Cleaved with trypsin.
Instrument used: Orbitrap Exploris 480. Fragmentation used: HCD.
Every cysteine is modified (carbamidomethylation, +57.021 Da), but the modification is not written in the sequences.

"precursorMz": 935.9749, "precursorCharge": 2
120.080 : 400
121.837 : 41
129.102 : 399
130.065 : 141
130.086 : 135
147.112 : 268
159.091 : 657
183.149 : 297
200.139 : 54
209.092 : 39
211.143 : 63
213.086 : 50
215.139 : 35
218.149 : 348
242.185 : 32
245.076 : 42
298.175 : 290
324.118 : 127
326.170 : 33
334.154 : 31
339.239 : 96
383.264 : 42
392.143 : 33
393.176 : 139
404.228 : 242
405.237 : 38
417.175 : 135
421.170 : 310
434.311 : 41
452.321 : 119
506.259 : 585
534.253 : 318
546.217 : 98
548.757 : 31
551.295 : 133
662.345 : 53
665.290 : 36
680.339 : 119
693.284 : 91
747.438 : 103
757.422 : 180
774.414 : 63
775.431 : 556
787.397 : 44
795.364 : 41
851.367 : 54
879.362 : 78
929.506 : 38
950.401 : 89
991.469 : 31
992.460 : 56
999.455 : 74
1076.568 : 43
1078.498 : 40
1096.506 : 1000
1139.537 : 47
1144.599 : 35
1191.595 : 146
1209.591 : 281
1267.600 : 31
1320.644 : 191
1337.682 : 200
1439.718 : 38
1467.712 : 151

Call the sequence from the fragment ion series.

The precursor, m/z 935.9749 with charge state 2+, has neutral mass 1869.935 Da.

y ions read from the C-terminal end; the starting point is water plus a proton (19.018):
y1 147.112: +128.094 = K
y2 218.149: +71.037 = A
y3 404.228: +186.079 = W
y4 551.295: +147.067 = F
y5 680.339: +129.044 = E
y6 795.364: +115.025 = D
y8 999.455: +204.091 = perhaps F + G (order unknown)
y9 1096.506: +97.051 = P
y10 1209.591: +113.085 = L/I
y11 1337.682: +128.091 = K
From: last y ion; to: whole peptide (MH+); difference: 533.26 = a gap, left open

b fragments, read from the N-terminus, starting with one proton (1.007):
b2 209.092: +208.085 = perhaps A + H (order unknown)
b3 324.118: +115.026 = D
b4 421.170: +97.052 = P
b5 534.253: +113.083 = L/I
b6 662.345: +128.092 = K
b7 775.431: +113.086 = L/I
b9 929.506: +154.075 = perhaps G + P (order unknown)
b10 1076.568: +147.062 = F
b11 1191.595: +115.027 = D
b12 1320.644: +129.049 = E
b13 1467.712: +147.068 = F
Taking water and the last b ion from MH+ leaves 385.22 = a gap, left open

b 929.506 plus y 999.455 differs from the neutral mass plus two protons by 57.01 = G

Sequence with mass gaps: [208.085]DPLKLPGFDEFWAK. Read L as L or I.

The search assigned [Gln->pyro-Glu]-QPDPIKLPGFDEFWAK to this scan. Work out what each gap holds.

208.085: [Gln->pyro-Glu]-QP, 208.085 by calculation
The whole peptide comes to 1869.930 Da, against 1869.935 measured.

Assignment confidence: very strong, 99%
Ions assigned:
120.080: imm(F)
129.102: y1-H2O
130.086: y1-NH3
147.112: y1
159.091: imm(W)
183.149: int(PI-CO)
200.139: y2-H2O
209.092: b2
211.143: int(PI)
213.086: int(PD)
218.149: y2
242.185: int(IK)
245.076: int(DE)
324.118: b3
326.170: int(DPI)
334.154: int(FW)
339.239: int(PIK)
392.143: int(FDE)
393.176: a4
404.228: y3
417.175: int(PGFD)
421.170: b4
452.321: int(PIKL)
506.259: a5
534.253: b5
546.217: int(PGFDE)
548.757: y9^2
551.295: y4
662.345: b6
680.339: y5
693.284: int(PGFDEF)
747.438: a7
757.422: b7-H2O
774.414: y13^2
775.431: b7
795.364: y6
929.506: b9
999.455: y8
1076.568: b10
1078.498: y9-H2O
1096.506: y9
1191.595: b11
1209.591: y10
1320.644: b12
1337.682: y11
1439.718: a13
1467.712: b13